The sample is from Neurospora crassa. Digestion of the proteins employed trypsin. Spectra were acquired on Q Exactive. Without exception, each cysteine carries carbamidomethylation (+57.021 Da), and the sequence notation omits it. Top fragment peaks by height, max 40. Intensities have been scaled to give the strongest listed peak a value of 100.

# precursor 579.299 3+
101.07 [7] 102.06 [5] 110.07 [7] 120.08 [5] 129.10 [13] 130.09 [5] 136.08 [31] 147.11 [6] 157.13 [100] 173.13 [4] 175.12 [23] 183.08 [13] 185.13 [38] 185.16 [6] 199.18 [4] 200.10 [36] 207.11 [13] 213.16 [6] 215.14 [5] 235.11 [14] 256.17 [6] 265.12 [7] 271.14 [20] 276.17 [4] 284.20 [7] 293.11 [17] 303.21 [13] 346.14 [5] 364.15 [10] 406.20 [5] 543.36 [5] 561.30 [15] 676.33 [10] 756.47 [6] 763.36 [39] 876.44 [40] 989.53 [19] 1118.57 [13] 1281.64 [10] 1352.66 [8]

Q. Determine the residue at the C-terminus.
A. R = arginine.

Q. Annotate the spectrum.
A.
- 157.13: a2
- 876.44: y7
- 763.36: y6
- 185.13: b2
- 200.10: internal AQ
- 136.08: Imm-Y
- 175.12: y1
- 271.14: internal AQA
- 989.53: y8
- 293.11: internal YE
- 561.30: y4
- 235.11: internal AY
- 207.11: internal AY-CO
- 1118.57: y9
- 303.21: y2
- 676.33: y5
- 364.15: internal AYE
- 1281.64: y10
- 1352.66: y11
- 265.12: internal YE-CO
- 101.07: Imm-Q
- 256.17: b3
- 346.14: internal AYE-H2O
- 102.06: Imm-E

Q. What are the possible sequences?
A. AIAQAYEILSDEEKR (confidence 99%)

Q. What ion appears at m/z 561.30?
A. m/z: 561.30 | Ion: y4 | Description: the last 4 residues (EEKR), charge 1+

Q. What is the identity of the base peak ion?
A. m/z 157.13, ion a2, the first 2 residues (AI), charge 1+, minus CO.

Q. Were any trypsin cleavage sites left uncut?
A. The count is 1, after K14.